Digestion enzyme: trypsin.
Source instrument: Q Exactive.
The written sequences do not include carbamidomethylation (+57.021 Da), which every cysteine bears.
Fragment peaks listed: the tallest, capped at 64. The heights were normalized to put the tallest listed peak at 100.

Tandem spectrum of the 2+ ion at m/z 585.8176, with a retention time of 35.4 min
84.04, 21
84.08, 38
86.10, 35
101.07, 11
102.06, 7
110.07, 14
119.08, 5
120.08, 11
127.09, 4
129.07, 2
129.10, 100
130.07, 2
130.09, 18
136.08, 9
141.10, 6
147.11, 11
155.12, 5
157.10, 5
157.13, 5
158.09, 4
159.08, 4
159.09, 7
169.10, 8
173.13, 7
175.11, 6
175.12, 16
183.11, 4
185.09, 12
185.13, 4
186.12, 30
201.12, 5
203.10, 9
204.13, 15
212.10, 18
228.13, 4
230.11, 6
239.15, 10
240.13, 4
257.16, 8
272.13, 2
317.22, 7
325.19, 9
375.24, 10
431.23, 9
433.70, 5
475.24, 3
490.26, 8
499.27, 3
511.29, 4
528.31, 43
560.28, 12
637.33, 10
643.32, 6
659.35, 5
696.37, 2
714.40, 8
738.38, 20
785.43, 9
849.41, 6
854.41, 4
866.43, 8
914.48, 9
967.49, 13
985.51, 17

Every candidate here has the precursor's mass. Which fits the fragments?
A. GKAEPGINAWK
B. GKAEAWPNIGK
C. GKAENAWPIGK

GKAEAWPNIGK, candidate B.

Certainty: 99%
Peak assignments: 84.04: immonium E-18; 84.08: immonium K-17; 86.10: immonium L/I; 102.06: immonium E; 129.10: y1-18; 130.09: y1-17; 147.11: y1; 159.09: immonium W; 169.10: b2-17; 186.12: b2; 204.13: y2; 239.15: b3-18; 240.13: b3-17; 257.16: b3; 272.13: internal-AEA; 317.22: y3; 325.19: internal-PNI; 475.24: b9-18(2+); 511.29: y5-17; 528.31: y5; 643.32: b6; 714.40: y6; 785.43: y7; 854.41: b8; 914.48: y8; 967.49: b9; 985.51: y9